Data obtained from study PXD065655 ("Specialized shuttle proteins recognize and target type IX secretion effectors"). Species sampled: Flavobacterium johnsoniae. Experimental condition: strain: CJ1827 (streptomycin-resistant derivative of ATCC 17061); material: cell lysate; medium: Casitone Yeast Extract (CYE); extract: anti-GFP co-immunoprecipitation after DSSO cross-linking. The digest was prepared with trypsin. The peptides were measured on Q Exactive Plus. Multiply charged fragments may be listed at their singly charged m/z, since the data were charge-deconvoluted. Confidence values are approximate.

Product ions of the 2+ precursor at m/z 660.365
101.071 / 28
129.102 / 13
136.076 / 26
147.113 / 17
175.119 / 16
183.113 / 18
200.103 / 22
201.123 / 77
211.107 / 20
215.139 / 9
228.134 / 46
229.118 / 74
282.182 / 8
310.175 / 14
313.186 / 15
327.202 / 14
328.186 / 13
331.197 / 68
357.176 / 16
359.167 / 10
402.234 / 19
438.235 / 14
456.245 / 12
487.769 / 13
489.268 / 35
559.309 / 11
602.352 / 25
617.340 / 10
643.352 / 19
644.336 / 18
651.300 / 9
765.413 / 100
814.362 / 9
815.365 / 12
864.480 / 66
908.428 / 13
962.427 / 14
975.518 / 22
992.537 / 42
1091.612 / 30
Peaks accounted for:
- 147.113: y(1) +K
- 331.197: y(3) +PS
- 402.234: y(4) +A
- 489.268: y(5) +S
- 602.352: y(6) +L
- 765.413: y(7) +Y
- 864.480: y(8) +V
- 992.537: y(9) +Q
- 1091.612: y(10) +V
- 229.118: b(2) +EV
- 328.186: b(3) +V
- 456.245: b(4) +Q
- 129.102: y(1)-H2O
- 313.186: y(3)-H2O
- 975.518: y(9)-NH3
- 487.769: y(9)-H2O²⁺
- 211.107: b(2)-H2O
- 310.175: b(3)-H2O
- 438.235: b(4)-H2O
- 201.123: a(2)
- 228.134: int(VQ)
- 327.202: int(VVQ)
- 101.071: immonium Q
- 136.076: immonium Y
Hits:
#1 EVVQVYLSAPSK	0.99
Molecular formula: C60H98N14O19
Intensity explained: 79%
Backbone bonds with an ion: 9 of 11
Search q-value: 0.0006
Observed mass: 1318.715 Da
Residues the ladder does not order: E1-V2, P10-S11